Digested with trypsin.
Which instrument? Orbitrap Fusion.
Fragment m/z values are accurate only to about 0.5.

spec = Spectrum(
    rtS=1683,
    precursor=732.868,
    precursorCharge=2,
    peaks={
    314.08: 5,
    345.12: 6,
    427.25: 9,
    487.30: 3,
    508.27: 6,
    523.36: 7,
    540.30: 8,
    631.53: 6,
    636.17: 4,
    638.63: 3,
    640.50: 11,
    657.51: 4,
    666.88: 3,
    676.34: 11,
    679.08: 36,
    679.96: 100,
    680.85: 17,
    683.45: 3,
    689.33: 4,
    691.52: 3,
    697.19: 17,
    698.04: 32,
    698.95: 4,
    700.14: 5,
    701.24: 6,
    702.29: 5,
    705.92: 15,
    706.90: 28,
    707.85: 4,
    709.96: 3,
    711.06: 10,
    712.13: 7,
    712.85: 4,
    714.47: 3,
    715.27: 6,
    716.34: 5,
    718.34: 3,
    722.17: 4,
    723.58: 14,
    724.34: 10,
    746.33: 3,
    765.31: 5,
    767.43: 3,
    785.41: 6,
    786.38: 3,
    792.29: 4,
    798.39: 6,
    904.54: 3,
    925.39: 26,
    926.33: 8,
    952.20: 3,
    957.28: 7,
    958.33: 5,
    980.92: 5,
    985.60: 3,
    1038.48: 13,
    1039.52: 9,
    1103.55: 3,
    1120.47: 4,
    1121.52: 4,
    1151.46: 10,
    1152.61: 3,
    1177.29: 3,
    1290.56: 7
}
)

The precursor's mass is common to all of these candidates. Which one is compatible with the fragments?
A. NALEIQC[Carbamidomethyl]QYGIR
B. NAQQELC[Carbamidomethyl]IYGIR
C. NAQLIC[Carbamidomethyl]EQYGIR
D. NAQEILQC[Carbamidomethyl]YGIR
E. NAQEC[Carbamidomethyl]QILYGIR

Answer: C, NAQLIC[Carbamidomethyl]EQYGIR.

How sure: high, 99%
Annotation: b3 at 314.08, y3 at 345.12, b4 at 427.25, y4 at 508.27, b5-NH3 at 523.36, b5 at 540.30, y5 at 636.17, y10²⁺ at 640.50, y11²⁺ at 676.34, y6 at 765.31, y7 at 925.39, y7 M+1 at 926.33, b8 at 957.28, b8 M+1 at 958.33, y8 at 1038.48, y8 M+1 at 1039.52, b9-NH3 at 1103.55, b9 at 1120.47, y9 at 1151.46, y9 M+1 at 1152.61, b11 at 1290.56